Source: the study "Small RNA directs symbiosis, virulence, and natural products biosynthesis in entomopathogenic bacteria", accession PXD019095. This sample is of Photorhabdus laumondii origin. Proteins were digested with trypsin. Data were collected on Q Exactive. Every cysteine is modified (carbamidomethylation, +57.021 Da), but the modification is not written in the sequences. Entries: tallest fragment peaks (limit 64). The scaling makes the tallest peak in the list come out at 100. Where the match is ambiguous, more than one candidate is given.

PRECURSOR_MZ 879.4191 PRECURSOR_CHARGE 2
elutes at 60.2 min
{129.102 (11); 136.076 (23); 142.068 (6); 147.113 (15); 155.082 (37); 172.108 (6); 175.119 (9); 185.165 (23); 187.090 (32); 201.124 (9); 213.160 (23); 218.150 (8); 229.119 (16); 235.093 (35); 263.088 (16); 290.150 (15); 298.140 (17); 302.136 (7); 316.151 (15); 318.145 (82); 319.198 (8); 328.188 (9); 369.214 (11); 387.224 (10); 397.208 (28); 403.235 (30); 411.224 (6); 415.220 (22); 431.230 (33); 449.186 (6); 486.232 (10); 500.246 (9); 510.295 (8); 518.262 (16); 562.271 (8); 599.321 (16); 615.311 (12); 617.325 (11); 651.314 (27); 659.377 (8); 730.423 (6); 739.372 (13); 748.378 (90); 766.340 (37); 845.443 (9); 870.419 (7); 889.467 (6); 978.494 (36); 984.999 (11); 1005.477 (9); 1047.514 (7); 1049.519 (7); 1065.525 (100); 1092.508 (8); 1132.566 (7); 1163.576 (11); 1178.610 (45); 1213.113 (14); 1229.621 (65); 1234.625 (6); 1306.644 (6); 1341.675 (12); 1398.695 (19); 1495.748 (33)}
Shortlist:
* MMPGYLSVLDSNMTAK (very strong)
Modified residues: none | Theoretical neutral mass: 1756.8198 Da | Intensity explained: 68% | Backbone bonds with an ion: 11 of 15 | Protein: Aerobic respiration control sensor protein (arcB, A0A6L9JHY7) | Location: 695-710 | Species: Photorhabdus laumondii | Neutral mass: 1756.824 Da
Peak labels:
{129.102 (11) = y1-H2O; 136.076 (23) = imm Y; 142.068 (6) = unassigned; 147.113 (15) = y1; 155.082 (37) = internal PG; 172.108 (6) = unassigned; 175.119 (9) = unassigned; 185.165 (23) = internal VL-CO; 187.090 (32) = unassigned; 201.124 (9) = y2-NH3; 213.160 (23) = internal VL; 218.150 (8) = y2; 229.119 (16) = internal LD; 235.093 (35) = a2; 263.088 (16) = b2; 290.150 (15) = unassigned; 298.140 (17) = internal LDS-H2O; 302.136 (7) = unassigned; 316.151 (15) = internal LDS; 318.145 (82) = internal PGY; 319.198 (8) = y3; 328.188 (9) = internal VLD; 369.214 (11) = unassigned; 387.224 (10) = unassigned; 397.208 (28) = unassigned; 403.235 (30) = unassigned; 411.224 (6) = unassigned; 415.220 (22) = internal SVLD; 431.230 (33) = internal PGYL; 449.186 (6) = internal MPGY; 486.232 (10) = unassigned; 500.246 (9) = unassigned; 510.295 (8) = unassigned; 518.262 (16) = internal PGYLS; 562.271 (8) = unassigned; 599.321 (16) = unassigned; 615.311 (12) = unassigned; 617.325 (11) = internal PGYLSV; 651.314 (27) = y6; 659.377 (8) = unassigned; 730.423 (6) = unassigned; 739.372 (13) = y14-H2O++; 748.378 (90) = y14++; 766.340 (37) = y7; 845.443 (9) = unassigned; 870.419 (7) = prec-H2O++; 889.467 (6) = unassigned; 978.494 (36) = y9; 984.999 (11) = unassigned; 1005.477 (9) = unassigned; 1047.514 (7) = y10-H2O; 1049.519 (7) = unassigned; 1065.525 (100) = y10; 1092.508 (8) = unassigned; 1132.566 (7) = unassigned; 1163.576 (11) = unassigned; 1178.610 (45) = y11; 1213.113 (14) = unassigned; 1229.621 (65) = unassigned; 1234.625 (6) = unassigned; 1306.644 (6) = unassigned; 1341.675 (12) = y12; 1398.695 (19) = y13; 1495.748 (33) = y14}